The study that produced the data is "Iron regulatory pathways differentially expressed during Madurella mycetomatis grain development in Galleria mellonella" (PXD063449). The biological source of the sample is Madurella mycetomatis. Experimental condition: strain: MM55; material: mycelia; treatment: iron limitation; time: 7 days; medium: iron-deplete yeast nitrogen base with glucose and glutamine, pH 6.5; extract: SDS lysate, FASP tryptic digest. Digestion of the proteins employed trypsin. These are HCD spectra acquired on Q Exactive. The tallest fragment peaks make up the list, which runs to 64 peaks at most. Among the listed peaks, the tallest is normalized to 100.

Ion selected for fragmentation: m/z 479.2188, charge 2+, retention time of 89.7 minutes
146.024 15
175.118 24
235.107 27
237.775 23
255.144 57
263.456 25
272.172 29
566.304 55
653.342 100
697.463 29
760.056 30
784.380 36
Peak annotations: 175.118: y1 +R | 272.172: y2 +P | 566.304: y4 +FF | 653.342: y5 +S | 784.380: y6 +M | 255.144: y2-NH3 | 235.107: internal-SF
Peptide: [+42.0106]-MMSFFPR
Est. probability: 0.99
Alternative assignments: none
PTMs: acetylation on the N-terminus | Theoretical neutral mass: 956.4248 Da | Bond coverage: 5 of 6 | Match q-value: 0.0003 | Protein match: 30 kDa heat shock protein (MMYC01_205495, A0A175W4N5) | Species: Madurella mycetomatis | Order taken from the database: none